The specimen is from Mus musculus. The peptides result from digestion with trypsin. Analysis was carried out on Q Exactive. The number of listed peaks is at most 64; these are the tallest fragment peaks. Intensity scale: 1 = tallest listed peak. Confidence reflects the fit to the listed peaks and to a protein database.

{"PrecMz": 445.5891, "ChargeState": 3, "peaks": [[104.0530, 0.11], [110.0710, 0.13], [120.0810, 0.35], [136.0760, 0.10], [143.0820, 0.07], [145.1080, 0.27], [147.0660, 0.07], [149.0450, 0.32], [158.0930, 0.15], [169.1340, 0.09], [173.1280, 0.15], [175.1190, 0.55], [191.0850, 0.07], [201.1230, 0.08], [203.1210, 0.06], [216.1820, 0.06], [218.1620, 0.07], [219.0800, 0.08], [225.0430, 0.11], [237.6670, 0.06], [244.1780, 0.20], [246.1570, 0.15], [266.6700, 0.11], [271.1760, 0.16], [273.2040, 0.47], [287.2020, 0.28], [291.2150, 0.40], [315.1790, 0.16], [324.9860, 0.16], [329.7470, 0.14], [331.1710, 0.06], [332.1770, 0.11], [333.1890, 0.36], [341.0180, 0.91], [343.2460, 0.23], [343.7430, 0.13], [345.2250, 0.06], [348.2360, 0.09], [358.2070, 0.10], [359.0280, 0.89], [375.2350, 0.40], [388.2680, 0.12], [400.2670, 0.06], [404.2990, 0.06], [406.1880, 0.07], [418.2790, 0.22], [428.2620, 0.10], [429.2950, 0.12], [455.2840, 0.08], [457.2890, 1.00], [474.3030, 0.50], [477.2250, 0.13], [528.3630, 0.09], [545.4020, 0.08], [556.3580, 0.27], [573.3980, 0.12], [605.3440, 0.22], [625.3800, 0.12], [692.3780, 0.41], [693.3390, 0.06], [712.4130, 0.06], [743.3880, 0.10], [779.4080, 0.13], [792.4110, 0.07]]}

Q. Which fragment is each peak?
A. y(1) +R (175.1190), y(3) +SL (375.2350), y(4) +V (474.3030), y(5) +M (605.3440), y(6) +S (692.3780), y(7) +S (779.4080), b(1) +(+144.10)-V (244.1780), b(2) +V (343.2460), b(3) +N (457.2890), b(4) +V (556.3580), y(1)-NH3 (158.0930), y(2)-NH3 (271.1760), y(3)-NH3 (358.2070), b(5)-H2O (625.3800), b(6)-H2O (712.4130), a(1) (216.1820), a(3) (429.2950), a(4) (528.3630), M immonium (104.0530), cleaved tag (145.1080)

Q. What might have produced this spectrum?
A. (+144.10)-VVNVSSMVSLR [99%]

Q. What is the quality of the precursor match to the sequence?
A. The expected m/z is 445.5909, making the error -4.1 ppm.

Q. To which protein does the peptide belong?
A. Carbonyl reductase [NADPH] 1 (Cbr1, P48758), residues 135 to 145.